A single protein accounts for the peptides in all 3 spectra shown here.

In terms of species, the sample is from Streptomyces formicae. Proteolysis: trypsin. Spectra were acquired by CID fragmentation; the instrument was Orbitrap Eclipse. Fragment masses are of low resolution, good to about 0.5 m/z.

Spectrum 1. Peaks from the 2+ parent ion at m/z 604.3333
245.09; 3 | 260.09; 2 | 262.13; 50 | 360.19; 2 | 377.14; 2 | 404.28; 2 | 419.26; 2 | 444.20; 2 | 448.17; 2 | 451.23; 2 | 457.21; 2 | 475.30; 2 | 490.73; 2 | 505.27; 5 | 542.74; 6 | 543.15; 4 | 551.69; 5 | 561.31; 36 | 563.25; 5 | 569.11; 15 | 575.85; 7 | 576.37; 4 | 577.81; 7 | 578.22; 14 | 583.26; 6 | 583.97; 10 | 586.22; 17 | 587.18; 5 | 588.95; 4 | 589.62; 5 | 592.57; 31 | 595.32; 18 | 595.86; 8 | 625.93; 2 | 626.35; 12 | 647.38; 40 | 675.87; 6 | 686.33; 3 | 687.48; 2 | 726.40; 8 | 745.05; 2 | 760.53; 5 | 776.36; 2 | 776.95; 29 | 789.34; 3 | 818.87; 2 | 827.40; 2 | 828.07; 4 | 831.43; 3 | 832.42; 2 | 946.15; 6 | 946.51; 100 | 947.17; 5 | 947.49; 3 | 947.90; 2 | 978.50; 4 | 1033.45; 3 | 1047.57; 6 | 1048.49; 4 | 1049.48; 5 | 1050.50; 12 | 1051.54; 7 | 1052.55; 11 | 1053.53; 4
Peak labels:
262.13  y(2) +SR
377.14  y(3) +D
448.17  y(4) +A
561.31  y(5) +I
789.34  y(7) +LD
419.26  b(1) +[TMTpro]-N
647.38  b(3) +LD
760.53  b(4) +I
831.43  b(5) +A
946.51  b(6) +D
1033.45  b(7) +S
245.09  y(2)-NH3
360.19  y(3)-NH3
595.32  precursor-H2O 2+
832.42  b(5) 13C
Best hit: [TMTpro]-NLDIADSR
Conf.: very strong, 99%

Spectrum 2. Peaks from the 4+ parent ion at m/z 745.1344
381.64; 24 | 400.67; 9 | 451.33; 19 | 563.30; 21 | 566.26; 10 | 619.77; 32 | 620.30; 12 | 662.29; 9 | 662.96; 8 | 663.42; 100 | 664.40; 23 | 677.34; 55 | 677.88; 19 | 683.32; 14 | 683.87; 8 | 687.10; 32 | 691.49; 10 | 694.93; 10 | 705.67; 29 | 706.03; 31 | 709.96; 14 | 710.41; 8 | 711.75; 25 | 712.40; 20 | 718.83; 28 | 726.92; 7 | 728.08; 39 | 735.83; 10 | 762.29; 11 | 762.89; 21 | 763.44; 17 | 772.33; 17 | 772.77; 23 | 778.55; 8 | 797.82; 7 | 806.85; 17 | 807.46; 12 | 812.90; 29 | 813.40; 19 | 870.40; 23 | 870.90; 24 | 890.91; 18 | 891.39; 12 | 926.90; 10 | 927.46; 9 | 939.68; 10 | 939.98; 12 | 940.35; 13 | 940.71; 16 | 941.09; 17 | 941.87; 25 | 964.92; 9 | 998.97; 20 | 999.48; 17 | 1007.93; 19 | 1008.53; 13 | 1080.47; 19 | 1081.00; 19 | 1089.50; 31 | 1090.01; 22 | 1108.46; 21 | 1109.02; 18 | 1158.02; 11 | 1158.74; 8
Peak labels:
451.33  y(1) +K[TMTpro]
566.26  y(2) +D
663.42  y(3) +P
812.90  y(12) 2+
870.40  y(13) 2+ +D
926.90  y(14) 2+ +I
563.30  b(7) 2+
619.77  b(8) 2+ +I
677.34  b(9) 2+ +D
728.08  b(10) 2+ +T
778.55  b(11) 2+ +T
806.85  b(12) 2+ +G
890.91  b(14) 2+ +PA
1007.93  b(16) 2+ +FS
1089.50  b(17) 2+ +Y
1158.02  b(18) 2+ +H
797.82  b(12)-H2O 2+
762.29  b(4) or y(11) 2+
1108.46  y(17) 2+ or b(7)-NH3
664.40  y(3) 13C
Best hit: [TMTpro]-RGEDYSLIDTTGPAFSYHPDK[TMTpro]
Conf.: very strong, 99%

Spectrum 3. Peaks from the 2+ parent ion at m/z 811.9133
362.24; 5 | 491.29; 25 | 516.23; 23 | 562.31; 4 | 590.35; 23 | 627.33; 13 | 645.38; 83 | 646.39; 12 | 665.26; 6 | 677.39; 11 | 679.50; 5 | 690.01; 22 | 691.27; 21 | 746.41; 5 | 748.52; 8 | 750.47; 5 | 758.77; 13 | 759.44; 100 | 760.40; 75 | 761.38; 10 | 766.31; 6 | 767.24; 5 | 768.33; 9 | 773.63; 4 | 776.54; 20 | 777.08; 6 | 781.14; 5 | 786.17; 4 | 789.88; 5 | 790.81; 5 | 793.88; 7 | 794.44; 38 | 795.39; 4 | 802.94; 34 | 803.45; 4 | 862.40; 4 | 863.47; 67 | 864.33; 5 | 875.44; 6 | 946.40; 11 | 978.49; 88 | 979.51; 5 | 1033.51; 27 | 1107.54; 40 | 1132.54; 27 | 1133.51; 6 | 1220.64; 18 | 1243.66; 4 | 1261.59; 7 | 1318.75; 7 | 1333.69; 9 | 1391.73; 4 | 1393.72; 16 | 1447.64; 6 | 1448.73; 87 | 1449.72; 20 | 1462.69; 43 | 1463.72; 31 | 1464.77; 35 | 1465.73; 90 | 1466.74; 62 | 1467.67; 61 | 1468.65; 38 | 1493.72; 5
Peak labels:
516.23  y(4)
645.38  y(5) +E
760.40  y(6) +D
875.44  y(7) +D
946.40  y(8) +A
1033.51  y(9) +S
1132.54  y(10) +V
1261.59  y(11) +E
362.24  b(1) +[TMTpro]-G
491.29  b(2) +E
590.35  b(3) +V
677.39  b(4) +S
748.52  b(5) +A
863.47  b(6) +D
978.49  b(7) +D
1107.54  b(8) +E
1220.64  b(9) +L
1333.69  b(10) +L
1448.73  b(11) +D
627.33  y(5)-H2O
1243.66  y(11)-H2O
562.31  a(3)
802.94  precursor-H2O 2+
646.39  y(5) 13C
761.38  y(6) 13C
864.33  b(6) 13C
979.51  b(7) 13C
1133.51  y(10) 13C
1449.72  b(11) 13C
Best hit: [TMTpro]-GEVSADDELLDR
Conf.: very strong, 99%

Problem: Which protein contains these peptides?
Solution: Argininosuccinate synthase (argG, A0A291QN92).

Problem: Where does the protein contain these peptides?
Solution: RGEDYSLIDTTGPAFSYHPDK (366-386), NLDIADSR (410-417), GEVSADDELLDR (463-474).

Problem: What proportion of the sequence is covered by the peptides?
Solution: In residues: 41 of 482, or 9%.